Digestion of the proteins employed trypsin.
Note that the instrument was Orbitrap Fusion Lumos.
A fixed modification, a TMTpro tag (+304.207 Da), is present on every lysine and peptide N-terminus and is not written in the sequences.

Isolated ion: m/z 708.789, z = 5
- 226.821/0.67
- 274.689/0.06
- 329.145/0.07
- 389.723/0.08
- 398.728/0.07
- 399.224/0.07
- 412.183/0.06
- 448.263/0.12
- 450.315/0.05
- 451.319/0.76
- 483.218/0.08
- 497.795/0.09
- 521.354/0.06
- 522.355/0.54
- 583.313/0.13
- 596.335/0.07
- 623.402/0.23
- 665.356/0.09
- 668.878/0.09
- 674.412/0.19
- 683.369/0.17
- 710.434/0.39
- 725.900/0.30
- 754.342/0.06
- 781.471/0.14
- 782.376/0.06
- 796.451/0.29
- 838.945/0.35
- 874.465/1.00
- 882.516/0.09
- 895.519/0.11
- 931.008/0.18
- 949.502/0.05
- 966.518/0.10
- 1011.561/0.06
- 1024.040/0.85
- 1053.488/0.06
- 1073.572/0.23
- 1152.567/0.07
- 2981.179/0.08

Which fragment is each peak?
874.47 is b14^2; 1024.04 is b17^2; 451.32 is y1; 522.36 is y2; 710.43 is y4; 838.95 is b13^2; 725.90 is b11^2; 796.45 is b5; 1073.57 is b18^2; 623.40 is y3; 931.01 is b15^2; 683.37 is b4; 781.47 is y5; 895.52 is b6; 966.52 is b16^2; 882.52 is y6; 665.36 is b4-H2O; 668.88 is b10^2; 399.22 is int IADV; 596.34 is b3; 329.15 is int AGAE; 412.18 is int NPEA; 1011.56 is y7

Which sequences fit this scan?
AGYSLVVADRNPEAIADVIAAGAETASTAK
Chance of being right: 0.99

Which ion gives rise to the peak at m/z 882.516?
Ion y6 is the peak at m/z 882.516: the last 6 residues (TASTAK), charge 1+.

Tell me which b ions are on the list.
b3, b4, b5, b6, b10, b11, b13, b14, b15, b16, b17 and b18.

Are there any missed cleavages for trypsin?
Missed cleavages: 1; C-terminal to R10.